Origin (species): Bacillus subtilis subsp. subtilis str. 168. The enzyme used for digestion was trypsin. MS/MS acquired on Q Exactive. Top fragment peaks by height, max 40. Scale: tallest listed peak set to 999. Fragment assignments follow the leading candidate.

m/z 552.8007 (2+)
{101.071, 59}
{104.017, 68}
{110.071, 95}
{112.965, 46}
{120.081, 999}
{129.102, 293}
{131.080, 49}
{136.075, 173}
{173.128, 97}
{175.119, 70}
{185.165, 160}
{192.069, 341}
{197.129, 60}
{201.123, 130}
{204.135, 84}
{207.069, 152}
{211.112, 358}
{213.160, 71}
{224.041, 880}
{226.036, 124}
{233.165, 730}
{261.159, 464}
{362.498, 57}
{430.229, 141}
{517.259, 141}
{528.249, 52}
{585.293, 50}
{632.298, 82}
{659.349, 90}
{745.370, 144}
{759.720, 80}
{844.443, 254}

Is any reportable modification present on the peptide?
No.

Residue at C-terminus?
K (lysine).

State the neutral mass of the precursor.
The calculation (m/z − 1.00728) × 2 returns 1103.587 Da.

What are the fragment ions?
120.08 immonium F, 129.10 y1-H2O, 185.17 internal LV-CO, 204.14 y2, 213.16 internal LV, 233.17 a2, 261.16 b2, 430.23 y4, 517.26 y5, 632.30 y6, 745.37 y7, 844.44 y8

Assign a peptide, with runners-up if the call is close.
FLVIDSPEGK (high, 99%)

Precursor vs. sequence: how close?
The error is +0.5 ppm, given a calculated m/z of 552.8004.

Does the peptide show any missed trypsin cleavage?
No site was missed.

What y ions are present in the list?
y2, y4, y5, y6, y7 and y8.

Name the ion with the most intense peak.
The annotation at m/z 120.081 is immonium F, which stands for the immonium ion of phenylalanine.